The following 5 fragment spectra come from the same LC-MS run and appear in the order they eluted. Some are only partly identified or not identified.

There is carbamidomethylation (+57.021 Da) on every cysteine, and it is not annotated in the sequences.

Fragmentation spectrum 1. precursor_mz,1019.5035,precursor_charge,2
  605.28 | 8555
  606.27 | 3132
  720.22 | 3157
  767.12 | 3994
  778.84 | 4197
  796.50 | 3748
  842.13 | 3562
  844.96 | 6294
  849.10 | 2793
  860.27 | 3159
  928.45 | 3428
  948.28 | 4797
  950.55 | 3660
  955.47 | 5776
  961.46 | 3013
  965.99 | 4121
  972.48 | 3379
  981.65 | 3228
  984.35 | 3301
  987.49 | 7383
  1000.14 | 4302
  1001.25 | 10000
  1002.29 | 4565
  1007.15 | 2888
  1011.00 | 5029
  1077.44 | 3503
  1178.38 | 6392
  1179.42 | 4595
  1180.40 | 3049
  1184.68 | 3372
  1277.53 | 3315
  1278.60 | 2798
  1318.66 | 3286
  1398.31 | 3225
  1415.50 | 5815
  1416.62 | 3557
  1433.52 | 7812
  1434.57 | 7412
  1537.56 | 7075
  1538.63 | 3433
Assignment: Q(+0.98)KGADFLVTEVEN(+0.98)GGSLGSK (55%); alternatively anything else (45%)
Peak annotations: 605.28 is y7 | 720.22 is y8 | 849.10 is y9 | 948.28 is y10 | 1077.44 is y11 | 1178.38 is y12 | 1277.53 is y13 | 1537.56 is y15 | 860.27 is b8 | 961.46 is b9 | 1318.66 is b12 | 1433.52 is b13 | 606.27 is y7 isotope | 1179.42 is y12 isotope | 1278.60 is y13 isotope | 1434.57 is b13 isotope | 1538.63 is y15 isotope

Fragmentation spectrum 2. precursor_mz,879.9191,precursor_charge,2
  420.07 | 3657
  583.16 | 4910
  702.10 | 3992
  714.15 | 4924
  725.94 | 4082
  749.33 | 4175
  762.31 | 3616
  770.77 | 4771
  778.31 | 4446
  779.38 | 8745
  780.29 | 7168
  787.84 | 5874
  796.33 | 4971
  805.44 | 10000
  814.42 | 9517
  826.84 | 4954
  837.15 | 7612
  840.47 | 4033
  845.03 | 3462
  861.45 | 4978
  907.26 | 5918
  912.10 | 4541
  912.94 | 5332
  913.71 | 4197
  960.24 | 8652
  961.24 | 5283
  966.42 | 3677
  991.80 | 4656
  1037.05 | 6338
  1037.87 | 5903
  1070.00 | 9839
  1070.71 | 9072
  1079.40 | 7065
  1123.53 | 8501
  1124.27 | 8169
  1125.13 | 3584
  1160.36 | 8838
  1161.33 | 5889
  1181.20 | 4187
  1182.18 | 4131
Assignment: TVVGQITVDMMYGGMR isolated at M+1 (90%)
Modifications: none
Calculated mass: 1756.8310 Da
Intensity explained: 23%
Peak annotations: 420.07 is y4 | 583.16 is y5 | 714.15 is y6 | 845.03 is y7 | 960.24 is y8 | 1160.36 is y10 | 779.38 is y14^2+ | 961.24 is y8 isotope | 1161.33 is y10 isotope

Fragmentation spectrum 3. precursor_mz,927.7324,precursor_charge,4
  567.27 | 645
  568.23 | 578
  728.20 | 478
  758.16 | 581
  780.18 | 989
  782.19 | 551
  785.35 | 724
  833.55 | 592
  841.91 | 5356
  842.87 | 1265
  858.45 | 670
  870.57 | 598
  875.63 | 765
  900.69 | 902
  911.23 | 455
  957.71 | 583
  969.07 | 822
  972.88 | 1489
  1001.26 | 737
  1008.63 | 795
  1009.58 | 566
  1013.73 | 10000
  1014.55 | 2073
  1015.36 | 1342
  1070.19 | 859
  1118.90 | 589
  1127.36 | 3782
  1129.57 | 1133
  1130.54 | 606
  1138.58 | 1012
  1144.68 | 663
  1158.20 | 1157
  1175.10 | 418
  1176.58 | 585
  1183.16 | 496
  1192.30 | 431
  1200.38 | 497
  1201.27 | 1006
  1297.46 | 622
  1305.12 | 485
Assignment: HLEGMSDQAIMELNLPTGIPIVYELDQNLKPTK (60%); alternatively anything else (40%)
Peak annotations: 1013.73 is y18^2+ | 1070.19 is y19^2+ | 1127.36 is y20^2+ | 785.35 is b14^2+ | 841.91 is b15^2+

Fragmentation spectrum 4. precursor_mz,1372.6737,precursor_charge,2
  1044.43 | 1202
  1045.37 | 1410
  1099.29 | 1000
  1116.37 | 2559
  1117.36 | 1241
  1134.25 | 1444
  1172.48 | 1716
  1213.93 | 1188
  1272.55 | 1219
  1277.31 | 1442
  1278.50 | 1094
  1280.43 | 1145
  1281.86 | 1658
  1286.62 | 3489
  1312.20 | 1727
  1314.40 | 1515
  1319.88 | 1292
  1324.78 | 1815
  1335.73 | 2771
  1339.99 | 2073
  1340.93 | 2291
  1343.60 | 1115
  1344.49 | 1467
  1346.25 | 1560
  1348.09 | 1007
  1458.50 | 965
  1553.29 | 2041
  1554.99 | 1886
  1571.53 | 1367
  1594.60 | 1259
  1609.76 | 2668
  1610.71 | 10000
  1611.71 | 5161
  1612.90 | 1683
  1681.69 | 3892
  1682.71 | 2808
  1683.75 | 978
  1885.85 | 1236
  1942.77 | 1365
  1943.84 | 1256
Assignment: DATNVGDEGGFAPNILENN(+0.98)EALELLK (45%); alternatively DATNVGDEGGFAPNILEN(+0.98)NEALELLK (35%); alternatively anything else (20%)
Peak annotations (top candidate): 1044.43 is y9 | 1286.62 is y11 | 1610.71 is y14 | 1681.69 is y15 | 1885.85 is y17 | 1942.77 is y18 | 1134.25 is b12 | 1458.50 is b15 | 1571.53 is b16 | 1116.37 is b12-H2O | 1611.71 is y14 isotope | 1682.71 is y15 isotope | 1943.84 is y18 isotope

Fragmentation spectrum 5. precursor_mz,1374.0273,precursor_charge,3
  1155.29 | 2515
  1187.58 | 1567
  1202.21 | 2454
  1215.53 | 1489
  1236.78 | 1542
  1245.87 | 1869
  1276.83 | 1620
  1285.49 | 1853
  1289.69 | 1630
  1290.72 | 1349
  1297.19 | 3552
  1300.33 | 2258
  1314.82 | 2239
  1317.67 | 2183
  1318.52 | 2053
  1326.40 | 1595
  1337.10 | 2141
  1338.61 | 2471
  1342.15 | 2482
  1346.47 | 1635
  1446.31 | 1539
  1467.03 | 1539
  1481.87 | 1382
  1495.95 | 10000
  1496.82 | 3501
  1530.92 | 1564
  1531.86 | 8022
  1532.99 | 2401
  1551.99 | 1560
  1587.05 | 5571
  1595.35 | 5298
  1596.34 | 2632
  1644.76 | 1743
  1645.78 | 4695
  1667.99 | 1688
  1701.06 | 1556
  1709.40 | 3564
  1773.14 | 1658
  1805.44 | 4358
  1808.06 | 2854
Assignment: DFLQAQQVQAPVELYSDWLTVGHVDEFMTFIPIPGK isolated at M+1 (40%); alternatively DFLQAQQ(+0.98)VQAPVELYSDWLTVGHVDEFMTFIPIPGK (10%); alternatively anything else (50%)
Peak annotations (top candidate): 1276.83 is y22^2+ | 1495.95 is y26^2+ | 1595.35 is y28^2+ | 1644.76 is y29^2+ | 1773.14 is y31^2+

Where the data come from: Protease for the digest: trypsin. Fragmentation: CID. Fragment masses are of low resolution, good to about 0.5 m/z.